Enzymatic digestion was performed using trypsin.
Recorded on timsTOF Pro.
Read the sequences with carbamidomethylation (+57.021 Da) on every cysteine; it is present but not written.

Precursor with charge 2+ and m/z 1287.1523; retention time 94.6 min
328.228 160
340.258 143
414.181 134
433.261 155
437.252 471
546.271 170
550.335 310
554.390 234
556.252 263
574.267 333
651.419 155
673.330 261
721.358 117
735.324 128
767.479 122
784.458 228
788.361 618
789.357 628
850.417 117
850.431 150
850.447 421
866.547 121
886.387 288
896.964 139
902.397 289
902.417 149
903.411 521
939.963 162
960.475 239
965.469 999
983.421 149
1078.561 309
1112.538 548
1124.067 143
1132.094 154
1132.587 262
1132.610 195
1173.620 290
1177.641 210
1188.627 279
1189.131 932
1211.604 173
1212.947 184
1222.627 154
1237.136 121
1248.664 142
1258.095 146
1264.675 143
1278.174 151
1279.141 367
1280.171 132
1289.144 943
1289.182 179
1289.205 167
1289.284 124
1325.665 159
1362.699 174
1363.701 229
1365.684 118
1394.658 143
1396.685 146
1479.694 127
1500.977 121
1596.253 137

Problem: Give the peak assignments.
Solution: 965.47 y8; 788.36 b8; 1112.54 b11; 437.25 y3; 850.45 y7; 574.27 b6; 550.34 y4; 1078.56 y9; 902.40 b9; 556.25 b6-H2O; 673.33 b7; 1363.70 y12 isotope; 1177.64 y10; 1362.70 y12; 1211.60 b12; 546.27 a6; 1325.67 b13; 1278.17 p-H2O 2+; 1396.69 b14; 1248.66 y11

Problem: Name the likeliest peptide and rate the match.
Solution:
#1 ASACALVDNPIVNAVIDGNEIVYR (confidence 99%)

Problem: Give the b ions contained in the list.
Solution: b6, b7, b8, b9, b11, b12, b13 and b14.

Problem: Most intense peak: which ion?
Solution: Peak at m/z 965.469, assigned y8: the last 8 residues (DGNEIVYR), charge 1+.

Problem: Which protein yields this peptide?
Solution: Dihydrolipoyllysine-residue succinyltransferase component of 2-oxoglutarate dehydrogenase complex, mitochondrial (EDS130_LOCUS27637, A0A814ZPE4, Adineta ricciae), residues 834 to 857 (not unique: other genes encoding it, 5).